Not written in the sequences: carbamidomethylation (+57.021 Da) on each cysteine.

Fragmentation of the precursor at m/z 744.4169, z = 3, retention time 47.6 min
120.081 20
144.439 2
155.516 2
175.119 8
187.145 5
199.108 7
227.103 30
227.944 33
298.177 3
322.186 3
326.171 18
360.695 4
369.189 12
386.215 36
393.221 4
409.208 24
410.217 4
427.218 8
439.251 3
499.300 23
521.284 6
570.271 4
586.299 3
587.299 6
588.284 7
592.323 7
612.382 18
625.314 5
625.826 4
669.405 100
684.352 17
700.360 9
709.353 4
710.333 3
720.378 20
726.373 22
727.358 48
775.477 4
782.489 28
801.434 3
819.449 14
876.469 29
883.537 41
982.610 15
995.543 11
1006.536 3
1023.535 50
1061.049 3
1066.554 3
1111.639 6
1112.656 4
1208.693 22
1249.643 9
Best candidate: IAHAQAQVGFPEVTIGILPGGR
How sure: 99%
Mods: none; Theoretical neutral mass: 2230.2222 Da; Precursor error: +3.0 ppm; Explained intensity: 72%; Cleavages seen: 17 of 21; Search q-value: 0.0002; Observed mass: 2230.229 Da; Residues whose order the peaks leave open: I1-H3, P19-G21
Identified fragments: 120.081 [immonium F] | 175.119 [y1] | 199.108 [internal-PE-CO] | 227.103 [internal-PE] | 322.186 [b3] | 326.171 [internal-PEV] | 360.695 [b7^2] | 369.189 [y4-NH3] | 386.215 [y4] | 393.221 [b4] | 427.218 [internal-PEVT] | 499.300 [y5] | 521.284 [b5] | 592.323 [b6] | 612.382 [y6] | 625.314 [b12^2] | 669.405 [y7] | 720.378 [b7] | 782.489 [y8] | 801.434 [b8-H2O] | 819.449 [b8] | 876.469 [b9] | 883.537 [y9] | 982.610 [y10] | 995.543 [a10] | 1023.535 [b10] | 1111.639 [y11] | 1208.693 [y12] | 1249.643 [b12]

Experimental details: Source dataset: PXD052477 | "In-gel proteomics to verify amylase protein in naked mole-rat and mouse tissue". Species listed for the study: Mus musculus and Heterocephalus glaber. Conditions of this sample: extract: in-gel tryptic digest. Digestion protease: trypsin. These are HCD spectra acquired on Orbitrap Exploris 480.